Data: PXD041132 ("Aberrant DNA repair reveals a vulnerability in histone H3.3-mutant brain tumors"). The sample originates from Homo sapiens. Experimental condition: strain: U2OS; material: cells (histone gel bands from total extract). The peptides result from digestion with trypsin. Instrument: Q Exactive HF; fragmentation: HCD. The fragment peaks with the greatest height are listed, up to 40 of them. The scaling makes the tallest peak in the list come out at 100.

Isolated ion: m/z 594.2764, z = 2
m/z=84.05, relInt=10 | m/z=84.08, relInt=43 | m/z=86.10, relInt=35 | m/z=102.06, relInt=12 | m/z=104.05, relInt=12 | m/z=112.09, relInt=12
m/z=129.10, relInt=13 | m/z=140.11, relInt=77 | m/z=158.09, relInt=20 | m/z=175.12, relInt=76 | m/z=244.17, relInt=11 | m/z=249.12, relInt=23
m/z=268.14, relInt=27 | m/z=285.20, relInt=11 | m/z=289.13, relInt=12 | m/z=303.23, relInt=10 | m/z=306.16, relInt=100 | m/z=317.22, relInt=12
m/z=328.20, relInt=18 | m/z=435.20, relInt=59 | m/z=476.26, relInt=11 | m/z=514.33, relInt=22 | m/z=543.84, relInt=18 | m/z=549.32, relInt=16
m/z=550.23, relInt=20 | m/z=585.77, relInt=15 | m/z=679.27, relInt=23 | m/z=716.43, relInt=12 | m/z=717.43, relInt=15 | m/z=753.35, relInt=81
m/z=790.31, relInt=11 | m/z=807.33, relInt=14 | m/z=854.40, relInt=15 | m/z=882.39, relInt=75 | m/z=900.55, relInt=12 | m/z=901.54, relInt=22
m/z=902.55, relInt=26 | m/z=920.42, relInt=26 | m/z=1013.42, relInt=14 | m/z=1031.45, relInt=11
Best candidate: [Gln->pyro-Glu]-QRLQEDEMR (prob. 99%)
Molecular formula: C47H78N16O18S; Precursor mass error: -1.5 ppm; Share of listed intensity explained: 62%; Bonds covered: 7 of 8; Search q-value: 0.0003; Organism: Homo sapiens; Stretches of unproven order: Q1-R2
Marked peaks: y1 at 175.12, y2 at 306.16, y3 at 435.20, y4 at 550.23, y5 at 679.27, y6 at 807.33, y7 at 920.42, b2 at 268.14, b6 at 753.35, b7 at 882.39, y1-NH3 at 158.09, y2-NH3 at 289.13, y6-NH3 at 790.31, a1 at 84.05, a7 at 854.40, precursor-NH3++ at 585.77, imm(L/I) at 86.10, imm(E) at 102.06, imm(M) at 104.05, imm(R-NH3) at 112.09